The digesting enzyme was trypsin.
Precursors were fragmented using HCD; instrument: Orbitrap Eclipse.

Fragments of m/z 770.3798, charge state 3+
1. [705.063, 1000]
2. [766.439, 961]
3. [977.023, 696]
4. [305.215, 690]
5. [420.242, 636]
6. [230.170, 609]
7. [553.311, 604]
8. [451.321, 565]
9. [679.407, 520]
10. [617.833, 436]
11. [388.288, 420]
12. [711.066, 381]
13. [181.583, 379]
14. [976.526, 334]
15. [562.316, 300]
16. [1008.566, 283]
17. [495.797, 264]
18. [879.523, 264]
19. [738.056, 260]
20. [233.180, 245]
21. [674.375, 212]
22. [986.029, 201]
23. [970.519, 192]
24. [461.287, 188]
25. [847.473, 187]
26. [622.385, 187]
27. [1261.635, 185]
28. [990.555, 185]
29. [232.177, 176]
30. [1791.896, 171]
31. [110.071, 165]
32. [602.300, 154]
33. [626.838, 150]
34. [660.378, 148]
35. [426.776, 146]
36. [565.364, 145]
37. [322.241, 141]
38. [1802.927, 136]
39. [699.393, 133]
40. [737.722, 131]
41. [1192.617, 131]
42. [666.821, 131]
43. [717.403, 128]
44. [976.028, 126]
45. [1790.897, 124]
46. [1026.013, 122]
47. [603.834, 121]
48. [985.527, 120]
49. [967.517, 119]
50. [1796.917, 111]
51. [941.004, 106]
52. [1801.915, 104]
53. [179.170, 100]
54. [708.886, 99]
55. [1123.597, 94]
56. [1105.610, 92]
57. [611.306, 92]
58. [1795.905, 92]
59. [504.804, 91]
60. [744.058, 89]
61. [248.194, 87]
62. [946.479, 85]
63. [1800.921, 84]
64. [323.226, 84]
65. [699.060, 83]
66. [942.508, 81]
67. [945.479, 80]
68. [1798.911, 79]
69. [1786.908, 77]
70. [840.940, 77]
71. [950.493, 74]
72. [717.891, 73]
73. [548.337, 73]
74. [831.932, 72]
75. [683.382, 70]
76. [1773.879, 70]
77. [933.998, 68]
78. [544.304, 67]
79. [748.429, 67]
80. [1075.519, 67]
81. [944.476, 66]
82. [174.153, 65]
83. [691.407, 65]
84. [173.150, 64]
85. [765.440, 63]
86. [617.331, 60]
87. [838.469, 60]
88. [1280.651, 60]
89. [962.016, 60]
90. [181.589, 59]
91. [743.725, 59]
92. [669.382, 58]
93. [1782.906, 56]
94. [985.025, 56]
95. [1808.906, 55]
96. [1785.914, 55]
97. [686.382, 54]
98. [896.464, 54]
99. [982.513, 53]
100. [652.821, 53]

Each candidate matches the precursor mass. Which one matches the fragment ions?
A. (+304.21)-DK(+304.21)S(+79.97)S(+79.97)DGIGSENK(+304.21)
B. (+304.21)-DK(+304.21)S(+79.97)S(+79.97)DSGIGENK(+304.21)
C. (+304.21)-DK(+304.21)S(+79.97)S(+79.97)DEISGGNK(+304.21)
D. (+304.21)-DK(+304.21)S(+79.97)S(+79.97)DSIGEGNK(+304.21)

C, namely (+304.21)-DK(+304.21)S(+79.97)S(+79.97)DEISGGNK(+304.21). Matched b and y fragment ions: 7 for A, 6 for B, 10 for C and 7 for D.

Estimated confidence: high, 98%
Interpreted peaks: whole tag = 305.215, b1+ = 420.242, b2++ = 426.776, y1+ = 451.321, b3-H3PO4++ = 461.287, y2-NH3+ = 548.337, y2+ = 565.364, b5-H3PO4++ = 602.300, y3+ = 622.385, b6-H3PO4++ = 666.821, y4+ = 679.407, precursor-H3PO4+++ = 737.722, precursor-H3PO4+++ isotope = 738.056, y5-H2O+ = 748.429, y5+ = 766.439, y6+ = 879.523, y11-H3PO4++ = 896.464, y7-H2O+ = 990.555, y7+ = 1008.566, y8+ = 1123.597, y9-H3PO4+ = 1192.617